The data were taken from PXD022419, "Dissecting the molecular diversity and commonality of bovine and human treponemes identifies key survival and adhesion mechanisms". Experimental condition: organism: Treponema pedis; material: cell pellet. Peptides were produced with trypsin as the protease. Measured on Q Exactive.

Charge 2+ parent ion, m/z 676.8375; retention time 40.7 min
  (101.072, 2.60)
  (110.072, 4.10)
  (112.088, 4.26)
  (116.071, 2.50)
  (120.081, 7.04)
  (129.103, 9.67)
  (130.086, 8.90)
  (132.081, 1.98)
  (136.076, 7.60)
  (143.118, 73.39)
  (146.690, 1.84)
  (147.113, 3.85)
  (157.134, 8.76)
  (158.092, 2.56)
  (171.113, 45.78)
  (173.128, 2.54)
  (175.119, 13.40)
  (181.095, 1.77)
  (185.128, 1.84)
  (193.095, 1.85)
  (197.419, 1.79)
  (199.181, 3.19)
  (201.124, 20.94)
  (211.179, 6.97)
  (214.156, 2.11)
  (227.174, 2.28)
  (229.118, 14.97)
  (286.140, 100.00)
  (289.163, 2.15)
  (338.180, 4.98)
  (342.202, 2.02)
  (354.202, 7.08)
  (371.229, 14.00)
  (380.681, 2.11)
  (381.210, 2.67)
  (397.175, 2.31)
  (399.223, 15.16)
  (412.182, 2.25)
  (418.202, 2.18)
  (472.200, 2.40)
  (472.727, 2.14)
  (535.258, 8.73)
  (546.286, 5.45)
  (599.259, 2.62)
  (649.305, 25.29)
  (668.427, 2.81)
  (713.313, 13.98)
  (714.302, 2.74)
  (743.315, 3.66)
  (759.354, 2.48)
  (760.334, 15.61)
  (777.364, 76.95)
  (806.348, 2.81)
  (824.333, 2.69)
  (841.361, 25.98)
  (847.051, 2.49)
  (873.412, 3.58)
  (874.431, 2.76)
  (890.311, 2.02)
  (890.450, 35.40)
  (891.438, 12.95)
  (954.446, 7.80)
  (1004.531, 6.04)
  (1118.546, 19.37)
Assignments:
- 101.072: immonium Q
- 112.088: immonium R-NH3
- 136.076: immonium Y
- 143.118: a2
- 158.092: y1-NH3
- 171.113: b2
- 175.119: y1
- 199.181: int LI-CO
- 201.124: int ID-CO
- 227.174: int LI
- 229.118: int ID
- 286.140: b3
- 338.180: y2
- 342.202: int IDL
- 371.229: a4
- 381.210: b4-H2O
- 399.223: b4
- 535.258: y4-CH4SO
- 599.259: y4
- 649.305: y5-CH4SO
- 777.364: y6-CH4SO
- 824.333: y6-NH3
- 841.361: y6
- 890.450: y7-CH4SO
- 954.446: y7
Sequence: GIDLIQNNM(ox)YR
Confidence: almost certain, 99%
Other candidates: none found
PTMs: oxidation on M9 | Elemental formula: C57H93N17O19S | Theoretical neutral mass: 1351.6554 Da | Mass error: +3.7 ppm | Matched intensity: 73% | Bond coverage: 7 of 10 | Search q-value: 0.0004 | From protein: Adenylate/guanylate cyclase catalytic (TPE_0017, S5ZR62) | Location: 151-161 | Observed mass: 1351.660 Da | Order taken from the database: G1-I2, Q6-N7, N8-M9